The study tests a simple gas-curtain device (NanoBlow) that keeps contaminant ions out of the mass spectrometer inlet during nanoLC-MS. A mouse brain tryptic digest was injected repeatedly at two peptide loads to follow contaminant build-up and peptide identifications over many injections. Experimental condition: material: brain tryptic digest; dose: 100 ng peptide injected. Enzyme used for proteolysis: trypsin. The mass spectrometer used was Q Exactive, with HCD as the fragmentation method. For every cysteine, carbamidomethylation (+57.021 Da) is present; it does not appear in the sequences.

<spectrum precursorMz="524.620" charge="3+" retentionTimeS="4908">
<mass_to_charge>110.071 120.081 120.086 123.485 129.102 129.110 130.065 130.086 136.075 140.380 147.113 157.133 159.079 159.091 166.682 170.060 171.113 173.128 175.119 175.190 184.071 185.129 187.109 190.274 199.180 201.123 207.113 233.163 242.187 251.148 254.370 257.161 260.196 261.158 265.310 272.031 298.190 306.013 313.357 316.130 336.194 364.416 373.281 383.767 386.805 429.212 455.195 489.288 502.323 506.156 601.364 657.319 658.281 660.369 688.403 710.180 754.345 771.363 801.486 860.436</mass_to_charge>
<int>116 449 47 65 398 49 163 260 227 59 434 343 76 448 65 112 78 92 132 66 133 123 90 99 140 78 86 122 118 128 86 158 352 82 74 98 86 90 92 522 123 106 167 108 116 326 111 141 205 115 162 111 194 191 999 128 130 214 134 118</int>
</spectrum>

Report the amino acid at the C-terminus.
Lysine, symbol K.

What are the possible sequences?
NNGKEDLIWEILK 0.99

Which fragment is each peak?
m/z 129.102: y1-H2O
m/z 130.086: y1-NH3
m/z 147.113: y1
m/z 159.091: immonium W
m/z 242.187: y2-H2O
m/z 260.196: y2
m/z 336.194: y5-NH3(2+)
m/z 373.281: y3
m/z 429.212: int. IWE
m/z 502.323: y4
m/z 658.281: b6
m/z 688.403: y5
m/z 771.363: b7
m/z 801.486: y6

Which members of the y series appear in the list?
y1, y2, y3, y4, y5 and y6.

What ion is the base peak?
m/z 688.403 is y5: the last 5 residues (WEILK), charge 1+.

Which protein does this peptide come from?
Serotransferrin (Tf, Q921I1), residues 275 to 287.

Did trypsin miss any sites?
missed=1; after K4.